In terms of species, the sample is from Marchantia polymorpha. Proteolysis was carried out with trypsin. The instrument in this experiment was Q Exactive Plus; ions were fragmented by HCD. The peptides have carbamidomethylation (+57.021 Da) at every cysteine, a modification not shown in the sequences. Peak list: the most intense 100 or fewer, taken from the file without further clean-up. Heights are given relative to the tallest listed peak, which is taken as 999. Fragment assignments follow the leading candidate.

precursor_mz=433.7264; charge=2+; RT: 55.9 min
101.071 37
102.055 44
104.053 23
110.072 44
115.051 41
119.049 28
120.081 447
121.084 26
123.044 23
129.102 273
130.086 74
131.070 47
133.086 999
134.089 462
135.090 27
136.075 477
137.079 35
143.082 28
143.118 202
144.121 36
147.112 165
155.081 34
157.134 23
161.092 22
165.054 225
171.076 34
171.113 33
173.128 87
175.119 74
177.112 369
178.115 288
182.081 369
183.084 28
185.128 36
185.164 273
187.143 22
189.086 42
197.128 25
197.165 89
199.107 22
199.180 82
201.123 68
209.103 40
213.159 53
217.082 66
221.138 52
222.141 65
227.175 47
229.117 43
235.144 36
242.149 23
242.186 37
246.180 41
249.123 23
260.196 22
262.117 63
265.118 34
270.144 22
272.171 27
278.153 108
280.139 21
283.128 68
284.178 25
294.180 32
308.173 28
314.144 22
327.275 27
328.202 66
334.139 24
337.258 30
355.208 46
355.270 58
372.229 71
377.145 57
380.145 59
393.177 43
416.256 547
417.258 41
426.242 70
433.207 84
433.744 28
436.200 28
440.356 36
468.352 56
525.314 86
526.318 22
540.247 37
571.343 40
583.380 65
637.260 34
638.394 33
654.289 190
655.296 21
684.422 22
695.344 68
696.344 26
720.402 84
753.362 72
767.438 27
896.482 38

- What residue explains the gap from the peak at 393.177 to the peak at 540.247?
  Difference 147.070, in line with phenylalanine (F) (residue mass 147.068).

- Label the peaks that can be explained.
  y1 +K (147.112) | y2 +M (278.153) | y3 +D (393.177) | y4 +F (540.247) | y5 +N (654.289) | y6 +V (753.362) | b2 +LV (213.159) | y1-H2O (129.102) | y1-NH3 (130.086) | y4-NH3 2+ (262.117) | y5-NH3 (637.260) | a2 (185.164) | M immonium (104.053) | F immonium (120.081) | F immonium 13C (121.084) | y5 13C (655.296)

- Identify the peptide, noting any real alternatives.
  LVNFDMK
Chance of being right: 0.99
Close rivals: none

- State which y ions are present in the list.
  y1, y2, y3, y4, y5 and y6.

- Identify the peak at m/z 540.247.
  The ion y4 gives the peak at m/z 540.247; it corresponds to the last 4 residues (FDMK), charge 1+.

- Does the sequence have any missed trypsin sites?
  No, none.